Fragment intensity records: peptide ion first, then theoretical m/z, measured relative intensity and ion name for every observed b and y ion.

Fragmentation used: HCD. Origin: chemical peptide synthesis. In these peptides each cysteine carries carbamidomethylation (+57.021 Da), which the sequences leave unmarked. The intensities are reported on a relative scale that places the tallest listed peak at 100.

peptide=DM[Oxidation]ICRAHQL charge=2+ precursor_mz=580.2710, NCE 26
- 260.160:23 "y2"
- 263.070:14 "b2"
- 376.154:4 "b3"
- 397.219:11 "y3"
- 449.240:5 "y7++"
- 450.694:24 "b7++"
- 514.724:100 "b8++"
- 522.758:20 "y8++"
- 624.358:6 "y5"
- 692.285:6 "b5"
- 763.323:17 "b6"
- 784.388:21 "y6"
- 897.472:13 "y7"
- 900.381:59 "b7"

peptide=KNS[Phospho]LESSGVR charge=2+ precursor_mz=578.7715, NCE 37
- 175.119:46 "y1"
- 243.145:65 "b2"
- 274.187:4 "y2"
- 331.209:13 "y3"
- 410.144:4 "b3"
- 418.241:22 "y4"
- 505.273:96 "y5"
- 634.315:100 "y6"
- 652.270:1 "b5"
- 747.400:95 "y7"
- 1028.441:5 "y9"

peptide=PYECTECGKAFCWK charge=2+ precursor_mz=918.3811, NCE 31
- 147.113:17 "y1"
- 261.123:100 "b2"
- 333.192:67 "y2"
- 390.166:84 "b3"
- 493.223:56 "y3"
- 550.197:21 "b4"
- 598.739:5 "b10++"
- 640.291:45 "y4"
- 651.244:9 "b5"
- 711.328:54 "y5"
- 723.802:20 "y11++"
- 752.289:9 "b12++"
- 780.287:22 "b6"
- 788.323:45 "y12++"
- 839.423:10 "y6"
- 869.855:38 "y13++"
- 896.445:39 "y7"
- 940.318:8 "b7"
- 997.339:6 "b8"
- 1056.475:53 "y8"
- 1125.434:18 "b9"
- 1185.518:30 "y9"
- 1196.471:14 "b10"
- 1286.566:41 "y10"
- 1343.539:10 "b11"
- 1446.596:46 "y11"
- 1503.570:11 "b12"
- 1575.639:26 "y12"
- 1738.702:8 "y13"

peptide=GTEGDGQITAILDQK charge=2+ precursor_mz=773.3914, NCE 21
- 147.113:11 "y1"
- 159.076:8 "b2"
- 275.171:39 "y2"
- 288.119:7 "b3"
- 345.140:7 "b4"
- 390.198:57 "y3"
- 460.167:28 "b5"
- 503.282:100 "y4"
- 517.189:5 "b6"
- 616.366:38 "y5"
- 629.836:14 "y12++"
- 645.247:26 "b7"
- 687.404:40 "y6"
- 694.357:50 "y13++"
- 744.881:6 "y14++"
- 758.332:42 "b8"
- 788.451:99 "y7"
- 859.379:16 "b9"
- 901.535:55 "y8"
- 930.416:16 "b10"
- 1029.594:16 "y9"
- 1043.500:36 "b11"
- 1086.615:38 "y10"
- 1156.584:18 "b12"
- 1201.642:13 "y11"
- 1258.664:27 "y12"
- 1271.611:18 "b13"
- 1387.706:3 "y13"
- 1399.670:4 "b14"

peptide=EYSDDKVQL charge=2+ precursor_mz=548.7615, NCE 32
- 132.102:82 "y1"
- 260.160:19 "y2"
- 293.113:17 "b2"
- 359.229:6 "y3"
- 402.709:7 "y7++"
- 487.324:13 "y4"
- 602.351:48 "y5"
- 717.378:31 "y6"
- 738.294:7 "b6"
- 804.410:100 "y7"
- 837.362:17 "b7"
- 965.421:6 "b8"

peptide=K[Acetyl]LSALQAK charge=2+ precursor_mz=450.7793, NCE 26
- 147.113:5 "y1"
- 218.150:6 "y2"
- 284.197:16 "b2"
- 346.208:5 "y3"
- 371.229:5 "b3"
- 442.266:5 "b4"
- 459.293:6 "y4"
- 530.330:8 "y5"
- 555.350:2 "b5"
- 617.362:100 "y6"
- 730.446:20 "y7"

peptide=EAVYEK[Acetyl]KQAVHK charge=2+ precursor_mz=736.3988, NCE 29
- 147.113:19 "y1"
- 201.087:68 "b2"
- 284.172:79 "y2"
- 300.155:58 "b3"
- 383.240:8 "y3"
- 454.277:9 "y4"
- 463.219:28 "b4"
- 582.336:33 "y5"
- 586.825:100 "y9++"
- 636.359:64 "y10++"
- 663.346:47 "b11++"
- 671.878:22 "y11++"
- 710.431:37 "y6"
- 762.367:19 "b6"
- 880.536:46 "y7"
- 1009.579:51 "y8"
- 1089.557:10 "b9"
- 1172.642:62 "y9"
- 1188.626:46 "b10"

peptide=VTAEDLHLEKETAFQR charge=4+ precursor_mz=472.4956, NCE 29
- 175.119:8 "y1"
- 201.123:27 "b2"
- 225.627:2 "y3++"
- 261.145:1 "y4++"
- 303.178:7 "y2"
- 311.669:2 "y5++"
- 401.203:2 "b4"
- 420.223:7 "y10+++"
- 440.232:12 "b8++"
- 450.246:26 "y3"
- 457.917:13 "y11+++"
- 496.260:11 "y12+++"
- 504.753:7 "b9++"
- 516.230:1 "b5"
- 521.283:28 "y4"
- 539.274:18 "y13+++"
- 561.301:18 "y9++"
- 562.953:96 "y14+++"
- 596.636:61 "y15+++"
- 622.331:39 "y5"
- 629.831:41 "y10++"
- 686.373:29 "y11++"
- 743.886:56 "y12++"
- 751.373:21 "y6"
- 808.407:100 "y13++"
- 843.926:23 "y14++"
- 879.468:9 "y7"
- 1008.511:9 "y8"
- 1121.595:6 "y9"

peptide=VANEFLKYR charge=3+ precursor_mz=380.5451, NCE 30
- 171.113:19 "b2"
- 175.119:64 "y1"
- 290.184:5 "y4++"
- 338.182:65 "y2"
- 363.719:28 "y5++"
- 428.240:29 "y6++"
- 466.277:82 "y3"
- 485.261:59 "y7++"
- 520.780:96 "y8++"
- 579.361:93 "y4"
- 726.430:100 "y5"
- 855.472:49 "y6"
- 969.515:4 "y7"

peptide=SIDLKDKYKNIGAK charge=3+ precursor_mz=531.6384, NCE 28
- 147.113:5 "y1"
- 201.123:17 "b2"
- 218.150:1 "y2"
- 275.171:3 "y3"
- 316.150:10 "b3"
- 388.255:1 "y4"
- 397.232:3 "y7++"
- 429.234:1 "b4"
- 461.279:11 "y8++"
- 482.261:1 "b8++"
- 502.298:4 "y5"
- 518.793:4 "y9++"
- 546.308:3 "b9++"
- 582.840:11 "y10++"
- 630.393:3 "y6"
- 639.382:18 "y11++"
- 672.356:4 "b6"
- 688.383:8 "b12++"
- 696.896:100 "y12++"
- 723.901:6 "b13++"
- 753.438:2 "y13++"
- 793.457:2 "y7"
- 1036.579:1 "y9"

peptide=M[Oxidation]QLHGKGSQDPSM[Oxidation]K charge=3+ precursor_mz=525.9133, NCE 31
- 147.113:10 "y1"
- 239.620:3 "y4++"
- 276.101:14 "b2"
- 294.148:4 "y2"
- 356.184:2 "b6++"
- 381.180:2 "y3"
- 384.695:2 "b7++"
- 389.185:10 "b3"
- 428.211:3 "b8++"
- 478.233:53 "y4"
- 492.240:3 "b9++"
- 497.237:4 "y9++"
- 526.244:100 "b4"
- 549.753:46 "b10++"
- 593.260:6 "y5"
- 594.277:30 "y11++"
- 641.796:5 "b12++"
- 650.819:21 "y12++"
- 711.361:2 "b6"
- 714.849:5 "y13++"
- 715.314:2 "b13++"
- 721.319:2 "y6"
- 865.372:7 "y8"

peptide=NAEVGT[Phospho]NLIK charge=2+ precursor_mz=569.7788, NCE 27
- 147.113:40 "y1"
- 186.087:100 "b2"
- 260.197:14 "y2"
- 315.130:71 "b3"
- 373.281:5 "y3"
- 412.717:7 "y7++"
- 414.198:10 "b4"
- 477.239:5 "y8++"
- 487.324:10 "y4"
- 512.757:7 "y9++"
- 668.338:4 "y5"
- 725.359:47 "y6"
- 824.428:85 "y7"
- 953.470:40 "y8"
- 1024.507:7 "y9"

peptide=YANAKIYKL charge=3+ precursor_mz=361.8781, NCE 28
- 132.102:37 "y1"
- 235.108:20 "b2"
- 260.197:50 "y2"
- 332.723:7 "y5++"
- 349.151:15 "b3"
- 368.242:14 "y6++"
- 420.188:6 "b4"
- 423.260:36 "y3"
- 425.263:36 "y7++"
- 460.782:100 "y8++"
- 536.344:31 "y4"
- 548.283:5 "b5"
- 661.367:29 "b6"
- 664.439:24 "y5"
- 735.476:31 "y6"
- 849.519:6 "y7"

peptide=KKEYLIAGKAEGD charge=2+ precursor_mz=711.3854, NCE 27
- 134.045:21 "y1"
- 257.197:43 "b2"
- 320.109:15 "y3"
- 386.240:20 "b3"
- 391.146:12 "y4"
- 516.316:14 "b9++"
- 549.303:19 "b4"
- 551.835:23 "b10++"
- 576.262:49 "y6"
- 616.356:81 "b11++"
- 644.867:26 "b12++"
- 647.299:100 "y7"
- 662.387:52 "b5"
- 760.384:54 "y8"
- 775.471:58 "b6"
- 846.508:34 "b7"
- 873.468:36 "y9"
- 1031.625:22 "b9"
- 1036.531:34 "y10"
- 1102.662:11 "b10"
- 1165.573:34 "y11"
- 1293.668:15 "y12"